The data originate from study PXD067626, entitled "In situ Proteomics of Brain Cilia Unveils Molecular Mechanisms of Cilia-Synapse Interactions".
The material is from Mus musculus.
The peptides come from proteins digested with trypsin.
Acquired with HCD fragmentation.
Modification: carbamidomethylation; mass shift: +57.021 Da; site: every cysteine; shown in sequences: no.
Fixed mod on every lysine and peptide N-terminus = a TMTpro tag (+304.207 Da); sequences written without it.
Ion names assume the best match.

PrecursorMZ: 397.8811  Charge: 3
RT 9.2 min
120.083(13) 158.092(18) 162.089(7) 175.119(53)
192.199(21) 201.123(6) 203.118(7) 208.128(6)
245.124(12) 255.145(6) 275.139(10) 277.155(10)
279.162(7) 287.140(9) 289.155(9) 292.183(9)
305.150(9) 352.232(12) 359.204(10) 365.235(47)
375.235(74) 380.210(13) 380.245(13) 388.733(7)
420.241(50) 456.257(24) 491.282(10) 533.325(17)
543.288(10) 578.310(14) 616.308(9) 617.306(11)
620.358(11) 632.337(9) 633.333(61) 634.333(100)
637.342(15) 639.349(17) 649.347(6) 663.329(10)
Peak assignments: 175.119 -> y1, 359.204 -> y3, 456.257 -> y4, 543.288 -> y5, 491.282 -> b2, 578.310 -> b3, 649.347 -> b4, 158.092 -> y1-17, 255.145 -> y2-17
Call: ADSASPSPR 98%
Mods: only the fixed ones
Error: -0.1 ppm
Share of listed intensity explained: 20%
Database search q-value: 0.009
Protein's organism: Mus musculus
Residues whose order the peaks leave open: A1-D2, S7-P8